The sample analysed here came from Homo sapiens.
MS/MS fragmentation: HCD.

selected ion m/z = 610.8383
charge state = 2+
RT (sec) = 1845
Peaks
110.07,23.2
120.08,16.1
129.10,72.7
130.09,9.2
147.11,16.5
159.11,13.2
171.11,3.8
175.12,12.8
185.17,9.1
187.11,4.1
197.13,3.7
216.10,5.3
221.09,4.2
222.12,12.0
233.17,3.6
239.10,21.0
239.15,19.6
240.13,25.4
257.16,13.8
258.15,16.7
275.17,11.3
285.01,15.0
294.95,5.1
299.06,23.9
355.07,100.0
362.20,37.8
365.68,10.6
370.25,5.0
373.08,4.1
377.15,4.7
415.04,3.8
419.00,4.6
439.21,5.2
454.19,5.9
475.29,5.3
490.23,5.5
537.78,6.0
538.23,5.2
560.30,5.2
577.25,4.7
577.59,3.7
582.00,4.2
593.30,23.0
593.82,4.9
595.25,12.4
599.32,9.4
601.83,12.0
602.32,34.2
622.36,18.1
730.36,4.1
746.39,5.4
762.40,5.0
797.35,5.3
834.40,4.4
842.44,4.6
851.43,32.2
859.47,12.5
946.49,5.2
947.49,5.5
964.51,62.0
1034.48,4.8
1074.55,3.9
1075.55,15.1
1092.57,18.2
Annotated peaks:
147.11,y1
275.17,y2
362.20,y3
475.29,y4
622.36,y5
851.43,y7
964.51,y8
1092.57,y9
257.16,b2
370.25,b3
599.32,b5
746.39,b6
859.47,b7
946.49,b8
1074.55,b9
537.78,b9²⁺
129.10,y1-H2O
130.09,y1-NH3
258.15,y2-NH3
834.40,y7-NH3
947.49,y8-NH3
1075.55,y9-NH3
239.15,b2-H2O
240.13,b2-NH3
842.44,b7-NH3
601.83,precursor-H2O²⁺
602.32,precursor-NH3²⁺
216.10,SQ internal
377.15,NDF internal
490.23,INDF internal
120.08,immonium F
Best candidate: KQINDFISQK
Match probability: 99%
Theoretical neutral mass: 1219.6561 Da | Neutral mass: 1219.662 Da | Stretches of unproven order: N4-D5